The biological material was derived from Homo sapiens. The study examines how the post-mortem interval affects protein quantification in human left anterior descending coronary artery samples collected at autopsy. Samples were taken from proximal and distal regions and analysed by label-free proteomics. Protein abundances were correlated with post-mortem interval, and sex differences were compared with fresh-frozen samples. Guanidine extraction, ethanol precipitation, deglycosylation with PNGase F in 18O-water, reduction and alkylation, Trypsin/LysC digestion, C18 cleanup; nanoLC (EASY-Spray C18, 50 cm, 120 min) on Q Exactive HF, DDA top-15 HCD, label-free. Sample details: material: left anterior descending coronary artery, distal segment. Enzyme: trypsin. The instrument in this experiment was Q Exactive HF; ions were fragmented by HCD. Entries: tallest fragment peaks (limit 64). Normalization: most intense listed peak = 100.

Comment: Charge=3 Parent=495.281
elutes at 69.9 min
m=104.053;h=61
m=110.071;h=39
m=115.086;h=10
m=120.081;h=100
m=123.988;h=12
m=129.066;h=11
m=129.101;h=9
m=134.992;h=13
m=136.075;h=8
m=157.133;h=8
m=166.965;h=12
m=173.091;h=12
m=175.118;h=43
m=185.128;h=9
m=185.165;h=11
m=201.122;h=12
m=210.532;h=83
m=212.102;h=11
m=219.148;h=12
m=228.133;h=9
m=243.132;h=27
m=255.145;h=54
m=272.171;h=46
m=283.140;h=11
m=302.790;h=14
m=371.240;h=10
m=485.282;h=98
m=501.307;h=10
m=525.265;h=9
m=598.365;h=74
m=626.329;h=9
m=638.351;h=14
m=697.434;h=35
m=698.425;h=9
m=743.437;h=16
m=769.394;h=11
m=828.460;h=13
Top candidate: GATALELMVLNVPR, probability 99%
Molecular formula: C65H114N18O19S
Monoisotopic mass: 1482.8228 Da
Intensity explained: 59%
Taxon: Homo sapiens
Residues the ladder does not order: G1-A2, T3-M8
Peak annotations:
m=104.053;h=61 "Imm-M"
m=110.071;h=39 "?"
m=115.086;h=10 "?"
m=120.081;h=100 "?"
m=123.988;h=12 "?"
m=129.066;h=11 "b_2"
m=129.101;h=9 "?"
m=134.992;h=13 "?"
m=136.075;h=8 "?"
m=157.133;h=8 "int AL-CO"
m=166.965;h=12 "?"
m=173.091;h=12 "int AT"
m=175.118;h=43 "y_1"
m=185.128;h=9 "int AL"
m=185.165;h=11 "?"
m=201.122;h=12 "?"
m=210.532;h=83 "?"
m=212.102;h=11 "b_3-H2O"
m=219.148;h=12 "?"
m=228.133;h=9 "int LN"
m=243.132;h=27 "int LE"
m=255.145;h=54 "y_2-NH3"
m=272.171;h=46 "y_2"
m=283.140;h=11 "b_4-H2O"
m=302.790;h=14 "?"
m=371.240;h=10 "y_3"
m=485.282;h=98 "y_4"
m=501.307;h=10 "?"
m=525.265;h=9 "b_6-H2O"
m=598.365;h=74 "y_5"
m=626.329;h=9 "?"
m=638.351;h=14 "b_7-H2O"
m=697.434;h=35 "y_6"
m=698.425;h=9 "?"
m=743.437;h=16 "?"
m=769.394;h=11 "b_8-H2O"
m=828.460;h=13 "?"